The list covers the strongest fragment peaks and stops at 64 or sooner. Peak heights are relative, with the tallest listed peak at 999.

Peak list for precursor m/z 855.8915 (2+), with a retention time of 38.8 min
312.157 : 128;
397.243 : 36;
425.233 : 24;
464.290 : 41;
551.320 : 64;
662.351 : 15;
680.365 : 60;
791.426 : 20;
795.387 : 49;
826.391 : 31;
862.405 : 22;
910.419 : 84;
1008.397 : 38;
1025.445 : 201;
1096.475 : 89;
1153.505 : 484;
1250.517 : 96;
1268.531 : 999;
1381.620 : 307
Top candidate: ESLIDGADDDESGFLK
Confidence: very high, 99%
Monoisotopic mass: 1709.7632 Da
Intensity explained: 94%
Neutral mass: 1709.768 Da
Order not shown by the fragments: E1-L3, G13-K16
Fragment ions:
464.290 → y4
551.320 → y5
680.365 → y6
795.387 → y7
910.419 → y8
1025.445 → y9
1096.475 → y10
1153.505 → y11
1268.531 → y12
1381.620 → y13
662.351 → y6-H2O
1250.517 → y12-H2O
312.157 → b3-H2O

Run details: Species: Arabidopsis thaliana. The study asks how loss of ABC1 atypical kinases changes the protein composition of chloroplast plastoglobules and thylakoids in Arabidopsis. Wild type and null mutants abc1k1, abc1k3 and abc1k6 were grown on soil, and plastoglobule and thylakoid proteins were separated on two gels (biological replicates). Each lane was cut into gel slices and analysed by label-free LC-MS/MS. Conditions of this sample: strain: Col-0; time: 2.5 weeks growth; medium: soil, 16 hour photoperiod. enzyme=trypsin. The peptides were measured on Q Exactive.